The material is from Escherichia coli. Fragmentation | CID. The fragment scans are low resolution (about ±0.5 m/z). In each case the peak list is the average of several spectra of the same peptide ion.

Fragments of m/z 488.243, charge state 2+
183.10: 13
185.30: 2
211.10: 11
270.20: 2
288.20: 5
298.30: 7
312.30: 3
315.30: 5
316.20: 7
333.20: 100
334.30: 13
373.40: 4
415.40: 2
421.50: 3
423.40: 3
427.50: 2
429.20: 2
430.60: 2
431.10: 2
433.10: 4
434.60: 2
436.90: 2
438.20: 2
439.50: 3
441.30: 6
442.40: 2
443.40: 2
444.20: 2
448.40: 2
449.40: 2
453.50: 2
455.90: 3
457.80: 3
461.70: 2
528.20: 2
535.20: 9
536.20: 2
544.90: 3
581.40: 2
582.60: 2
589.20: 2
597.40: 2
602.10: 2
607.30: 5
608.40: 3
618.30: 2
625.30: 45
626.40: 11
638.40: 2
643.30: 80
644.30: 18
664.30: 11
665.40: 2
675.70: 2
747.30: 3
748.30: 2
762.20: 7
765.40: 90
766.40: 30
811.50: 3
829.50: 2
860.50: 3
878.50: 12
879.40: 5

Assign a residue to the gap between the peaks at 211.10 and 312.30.
The gap amounts to 101.20; the matching residue is threonine (T) at residue mass 101.05.

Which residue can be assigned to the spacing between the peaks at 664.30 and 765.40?
Gap of 101.10 observed, consistent with residue mass 101.05 for threonine (T).

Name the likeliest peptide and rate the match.
#1 PLTESDWK	99%

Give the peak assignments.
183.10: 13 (a2+)
185.30: 2 (?)
211.10: 11 (b2+)
270.20: 2 (?)
288.20: 5 (?)
298.30: 7 (?)
312.30: 3 (b3+)
315.30: 5 (?)
316.20: 7 (y2-NH3+)
333.20: 100 (y2+)
334.30: 13 (?)
373.40: 4 (?)
415.40: 2 (?)
421.50: 3 (?)
423.40: 3 (?)
427.50: 2 (?)
429.20: 2 (?)
430.60: 2 (?)
431.10: 2 (?)
433.10: 4 (?)
434.60: 2 (?)
436.90: 2 (?)
438.20: 2 (?)
439.50: 3 (?)
441.30: 6 (b4+)
442.40: 2 (b4+ 13C)
443.40: 2 (?)
444.20: 2 (?)
448.40: 2 (y3+)
449.40: 2 (?)
453.50: 2 (?)
455.90: 3 (?)
457.80: 3 (?)
461.70: 2 (?)
528.20: 2 (b5+)
535.20: 9 (y4+)
536.20: 2 (y4+ 13C)
544.90: 3 (?)
581.40: 2 (?)
582.60: 2 (?)
589.20: 2 (?)
597.40: 2 (?)
602.10: 2 (?)
607.30: 5 (?)
608.40: 3 (?)
618.30: 2 (?)
625.30: 45 (b6-H2O+)
626.40: 11 (b6-H2O+ 13C)
638.40: 2 (?)
643.30: 80 (b6+)
644.30: 18 (b6+ 13C)
664.30: 11 (y5+)
665.40: 2 (y5+ 13C)
675.70: 2 (?)
747.30: 3 (y6-H2O+)
748.30: 2 (?)
762.20: 7 (?)
765.40: 90 (y6+)
766.40: 30 (y6+ 13C)
811.50: 3 (b7-H2O+)
829.50: 2 (b7+)
860.50: 3 (y7-H2O+)
878.50: 12 (y7+)
879.40: 5 (y7+ 13C)

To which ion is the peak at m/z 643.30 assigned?
The peak at m/z 643.30 is the ion b6+, which here means the first 6 residues (PLTESD), charge 1+.

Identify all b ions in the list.
b2, b3, b4, b5, b6 and b7.